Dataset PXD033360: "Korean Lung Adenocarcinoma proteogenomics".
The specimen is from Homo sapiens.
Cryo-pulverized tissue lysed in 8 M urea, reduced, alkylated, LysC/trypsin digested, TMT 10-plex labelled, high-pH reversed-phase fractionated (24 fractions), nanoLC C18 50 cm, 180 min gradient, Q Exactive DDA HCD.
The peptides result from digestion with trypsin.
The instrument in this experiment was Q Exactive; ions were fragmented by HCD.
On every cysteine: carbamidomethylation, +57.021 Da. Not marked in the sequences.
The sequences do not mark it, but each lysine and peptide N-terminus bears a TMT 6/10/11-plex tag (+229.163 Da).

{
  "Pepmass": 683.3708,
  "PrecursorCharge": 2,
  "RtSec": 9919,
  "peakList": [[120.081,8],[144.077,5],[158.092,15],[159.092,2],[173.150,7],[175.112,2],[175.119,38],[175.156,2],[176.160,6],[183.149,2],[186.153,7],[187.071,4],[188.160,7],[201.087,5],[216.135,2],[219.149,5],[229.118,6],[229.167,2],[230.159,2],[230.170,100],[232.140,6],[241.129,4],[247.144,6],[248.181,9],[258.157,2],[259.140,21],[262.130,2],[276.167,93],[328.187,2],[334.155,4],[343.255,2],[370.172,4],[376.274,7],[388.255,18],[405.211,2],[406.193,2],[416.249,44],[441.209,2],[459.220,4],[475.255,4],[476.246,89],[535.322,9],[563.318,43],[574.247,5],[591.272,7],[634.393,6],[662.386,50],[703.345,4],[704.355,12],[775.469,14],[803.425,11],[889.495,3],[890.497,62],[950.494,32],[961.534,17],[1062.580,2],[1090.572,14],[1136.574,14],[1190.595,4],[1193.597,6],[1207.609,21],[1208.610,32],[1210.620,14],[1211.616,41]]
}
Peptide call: WFVLDAETR, firm, 99%
PTMs: only the fixed ones | Precursor error: -1.5 ppm | Matched intensity: 77% | Cleavages seen: 8 of 8 | Protein match: Echinoderm microtubule-associated protein-like 4 (EML4, Q9HC35) | Measured neutral mass: 1364.727 Da
Ions assigned:
175.12 y1+ +R
276.17 y2+ +T
405.21 y3+ +E
476.25 y4+ +A
591.27 y5+ +D
704.36 y6+ +L
803.43 y7+ +V
950.49 y8+ +F
416.25 b1+ +W
563.32 b2+ +F
662.39 b3+ +V
775.47 b4+ +L
890.50 b5+ +D
961.53 b6+ +A
1090.57 b7+ +E
158.09 y1-NH3+
258.16 y2-H2O+
259.14 y2-NH3+
459.22 y4-NH3+
574.25 y5-NH3+
388.26 a1+
535.32 a2+
634.39 a3+
1062.58 a7+
187.07 int. DA
201.09 int. AE
219.15 int. FV-CO
229.12 int. LD
247.14 int. FV
328.19 int. VLD
475.26 int. FVLD
120.08 Imm-F
159.09 Imm-W
230.17 tag ion